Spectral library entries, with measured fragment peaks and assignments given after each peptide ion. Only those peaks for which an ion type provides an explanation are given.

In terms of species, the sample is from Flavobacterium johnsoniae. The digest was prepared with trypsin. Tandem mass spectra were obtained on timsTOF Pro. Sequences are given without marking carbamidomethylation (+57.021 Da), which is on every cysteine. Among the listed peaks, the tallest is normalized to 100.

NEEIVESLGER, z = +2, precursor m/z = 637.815
{216.101, 2}[a2] {244.093, 15}[b2]
{345.141, 2}[a3] {355.127, 2}[b3-H2O]
{356.109, 7}[b3-NH3] {361.183, 11}[y3]
{372.177, 2}[internal-EEI] {373.134, 47}[b3]
{458.225, 3}[a4] {468.208, 2}[b4-H2O]
{469.194, 5}[b4-NH3] {474.269, 8}[y4]
{486.221, 19}[b4] {561.300, 31}[y5]
{568.257, 2}[b5-NH3] {628.806, 3}[precursor-H2O^2+]
{629.306, 6}[precursor-NH3^2+] {672.331, 5}[y6-H2O]
{690.343, 62}[y6] {714.329, 3}[b6]
{789.410, 100}[y7] {884.487, 2}[y8-H2O]
{902.493, 46}[y8] {1013.532, 4}[y9-H2O]
{1031.538, 40}[y9] {1274.624, 10}[precursor]
Conf.: 99%

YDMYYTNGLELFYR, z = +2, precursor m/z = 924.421
{279.102, 28}[b2] {410.139, 36}[b3]
{485.242, 26}[y3] {573.209, 47}[b4]
{598.333, 13}[y4] {719.848, 22}[y11^2+]
{834.369, 24}[y13-NH3^2+] {840.457, 18}[y6]
{897.494, 38}[y7] {1008.385, 26}[b8]
{1011.529, 63}[y8] {1112.564, 48}[y9]
{1847.829, 100}[precursor]
Conf.: 99%

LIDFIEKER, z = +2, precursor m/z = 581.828
{263.106, 4}[internal-DF] {342.201, 8}[b3]
{432.259, 6}[y3] {461.276, 4}[a4]
{489.270, 9}[b4] {543.285, 2}[y4-H2O]
{561.299, 28}[y4] {674.386, 21}[y5]
{821.455, 33}[y6] {919.453, 3}[y7-NH3]
{936.480, 100}[y7] {988.539, 2}[b8]
{1031.564, 1}[y8-H2O] {1049.566, 20}[y8]
{1162.648, 64}[precursor]
Conf.: 99%

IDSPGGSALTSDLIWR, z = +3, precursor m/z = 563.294
{361.196, 25}[y2] {474.282, 45}[y3]
{528.790, 8}[y9-H2O^2+] {587.365, 13}[y4]
{667.298, 34}[b8-H2O] {677.865, 15}[y13-H2O^2+]
{685.313, 60}[b8] {702.397, 49}[y5]
{789.423, 100}[y6] {881.439, 23}[b10-H2O]
{890.472, 89}[y7] {1372.720, 37}[y13]
Conf.: 99%

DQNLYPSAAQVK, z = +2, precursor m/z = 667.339
{227.068, 2}[b2-NH3] {244.092, 8}[b2]
{340.125, 2}[b3-H2O] {341.104, 7}[b3-NH3]
{358.136, 24}[b3] {374.239, 3}[y3]
{391.196, 3}[internal-NLY] {443.225, 7}[a4]
{445.270, 4}[y4] {471.222, 14}[b4]
{554.295, 8}[internal-PSAAQV] {603.343, 7}[y6]
{617.255, 3}[b5-NH3] {634.281, 5}[b5]
{682.384, 4}[y7-H2O] {700.399, 100}[y7]
{845.453, 2}[y8-H2O] {863.462, 43}[y8]
{976.537, 8}[y9] {1090.593, 10}[y10]
Conf.: 99%